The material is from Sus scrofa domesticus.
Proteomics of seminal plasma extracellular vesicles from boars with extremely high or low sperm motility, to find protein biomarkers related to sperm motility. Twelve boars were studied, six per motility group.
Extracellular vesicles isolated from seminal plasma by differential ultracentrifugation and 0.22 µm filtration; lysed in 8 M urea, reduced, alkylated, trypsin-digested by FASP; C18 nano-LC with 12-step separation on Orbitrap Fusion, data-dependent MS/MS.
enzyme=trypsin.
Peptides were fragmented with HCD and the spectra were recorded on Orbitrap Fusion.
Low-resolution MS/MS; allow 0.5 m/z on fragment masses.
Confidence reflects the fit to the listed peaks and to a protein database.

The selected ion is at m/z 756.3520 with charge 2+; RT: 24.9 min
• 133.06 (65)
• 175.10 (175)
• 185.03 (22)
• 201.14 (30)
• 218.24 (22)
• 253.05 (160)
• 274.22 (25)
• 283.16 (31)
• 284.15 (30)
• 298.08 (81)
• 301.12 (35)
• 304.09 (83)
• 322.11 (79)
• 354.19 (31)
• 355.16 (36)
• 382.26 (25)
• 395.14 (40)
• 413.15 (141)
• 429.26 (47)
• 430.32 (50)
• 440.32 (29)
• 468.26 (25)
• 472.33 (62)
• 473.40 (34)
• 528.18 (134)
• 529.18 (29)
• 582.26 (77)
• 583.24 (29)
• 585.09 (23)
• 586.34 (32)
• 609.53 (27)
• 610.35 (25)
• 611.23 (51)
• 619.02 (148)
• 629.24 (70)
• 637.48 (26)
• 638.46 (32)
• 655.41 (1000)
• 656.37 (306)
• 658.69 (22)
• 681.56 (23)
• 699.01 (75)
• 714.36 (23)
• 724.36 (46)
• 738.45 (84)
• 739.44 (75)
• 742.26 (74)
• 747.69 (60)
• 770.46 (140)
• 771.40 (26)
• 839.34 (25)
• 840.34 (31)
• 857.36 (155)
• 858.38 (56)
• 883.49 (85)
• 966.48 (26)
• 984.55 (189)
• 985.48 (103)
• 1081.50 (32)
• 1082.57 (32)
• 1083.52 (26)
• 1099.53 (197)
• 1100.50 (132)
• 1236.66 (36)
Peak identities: 175.10 = y(1) +R, 274.22 = y(2) +V, 430.32 = y(4) +GV, 655.41 = y(6) +PQ, 770.46 = y(7) +D, 883.49 = y(8) +L, 984.55 = y(9) +T, 1099.53 = y(10) +N(deam), 1236.66 = y(11) +H, 619.02 = y(11)++, 699.01 = y(12)++ +C(cam), 413.15 = b(3) +DC(cam)H, 528.18 = b(4) +N(deam), 629.24 = b(5) +T, 742.26 = b(6) +L, 857.36 = b(7) +D, 638.46 = y(6)-NH3, 966.48 = y(9)-H2O, 1081.50 = y(10)-H2O, 395.14 = b(3)-H2O, 611.23 = b(5)-H2O, 724.36 = b(6)-H2O, 839.34 = b(7)-H2O, 840.34 = b(7)-NH3, 529.18 = b(4) 13C, 656.37 = y(6) 13C, 771.40 = y(7) 13C, 858.38 = b(7) 13C, 985.48 = y(9) 13C, 1100.50 = y(10) 13C
Best match: DC(cam)HN(deam)TLDPQGVVR
ID confidence: 0.99
Also possible: none close
Molecular formula: C61H98N20O23S
Precursor mass error: +4.0 ppm
Explained intensity: 71%
Measured neutral mass: 1510.689 Da